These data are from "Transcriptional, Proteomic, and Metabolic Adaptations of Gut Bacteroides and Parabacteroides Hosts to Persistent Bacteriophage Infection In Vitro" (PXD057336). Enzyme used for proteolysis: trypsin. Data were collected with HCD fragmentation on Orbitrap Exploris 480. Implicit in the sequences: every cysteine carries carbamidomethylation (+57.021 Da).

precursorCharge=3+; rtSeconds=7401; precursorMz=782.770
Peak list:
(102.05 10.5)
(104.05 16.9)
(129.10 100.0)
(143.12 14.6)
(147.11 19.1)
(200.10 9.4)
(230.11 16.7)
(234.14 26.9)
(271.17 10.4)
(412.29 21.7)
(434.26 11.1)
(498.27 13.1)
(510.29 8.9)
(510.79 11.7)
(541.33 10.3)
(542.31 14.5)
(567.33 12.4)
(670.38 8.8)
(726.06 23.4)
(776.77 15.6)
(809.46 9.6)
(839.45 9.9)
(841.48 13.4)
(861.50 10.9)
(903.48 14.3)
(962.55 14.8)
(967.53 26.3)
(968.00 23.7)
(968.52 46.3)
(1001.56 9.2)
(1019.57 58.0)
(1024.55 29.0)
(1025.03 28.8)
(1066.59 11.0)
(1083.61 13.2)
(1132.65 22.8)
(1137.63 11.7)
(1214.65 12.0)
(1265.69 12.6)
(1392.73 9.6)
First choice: GLKLEQATIEMLGTADKITVSK
Reliability: confident, 99%
Modified residues: none | Chemical formula: C102H180N26O34S | Monoisotopic mass: 2345.2876 Da | Backbone bonds with an ion: 14 of 21 | Protein's organism: Bacteroides intestinalis | Measured neutral mass: 2345.288 Da | Stretches of unproven order: G1-K3, A7-T8, A15-I18, T19-V20
Ions assigned:
- imm(E), 102.05
- imm(M), 104.05
- y1-H2O, 129.10
- a2, 143.12
- y1, 147.11
- internal QA, 200.10
- internal GTA, 230.11
- y2, 234.14
- b5++, 271.17
- b4, 412.29
- y4, 434.26
- y10++, 510.29
- b5, 541.33
- b10++, 542.31
- precursor-H2O+++, 776.77
- y16++, 839.45
- b8, 841.48
- y8, 861.50
- y17++, 903.48
- y9, 962.55
- y18++, 968.00
- y10-H2O, 1001.56
- y10, 1019.57
- y19++, 1024.55
- b10-NH3, 1066.59
- b10, 1083.61
- y11, 1132.65
- b11, 1214.65
- y13, 1392.73